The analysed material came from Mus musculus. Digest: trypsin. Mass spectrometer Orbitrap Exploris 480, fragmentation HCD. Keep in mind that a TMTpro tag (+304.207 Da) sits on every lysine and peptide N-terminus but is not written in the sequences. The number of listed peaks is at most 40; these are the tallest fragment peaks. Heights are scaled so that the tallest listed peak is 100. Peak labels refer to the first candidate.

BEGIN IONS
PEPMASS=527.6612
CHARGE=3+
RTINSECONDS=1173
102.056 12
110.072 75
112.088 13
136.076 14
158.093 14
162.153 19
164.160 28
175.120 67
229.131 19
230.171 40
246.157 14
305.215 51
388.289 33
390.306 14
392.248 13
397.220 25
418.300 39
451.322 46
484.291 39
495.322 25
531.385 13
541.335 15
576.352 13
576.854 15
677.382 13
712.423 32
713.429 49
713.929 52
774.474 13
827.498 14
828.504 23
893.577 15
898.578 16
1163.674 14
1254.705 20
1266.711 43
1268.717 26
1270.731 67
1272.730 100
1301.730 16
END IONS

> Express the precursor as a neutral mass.
1579.962 Da, calculated as (m/z − 1.00728) × 3.

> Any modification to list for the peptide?
None to report.

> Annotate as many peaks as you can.
- 175.120: y1 +R
- 246.157: y2 +A
- 1163.674: y7
- 418.300: b1 +L
- 531.385: b2 +L
- 774.474: b4 +EN
- 158.093: y1-NH3
- 229.131: y2-NH3
- 390.306: a1
- 102.056: Imm-E
- 112.088: Imm-R-NH3
- 305.215: whole tag

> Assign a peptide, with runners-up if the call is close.
LLENEKAR [firm]

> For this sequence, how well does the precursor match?
Error in ppm: +4.7 (calculated m/z 527.6587).

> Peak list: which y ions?
y1, y2 and y7.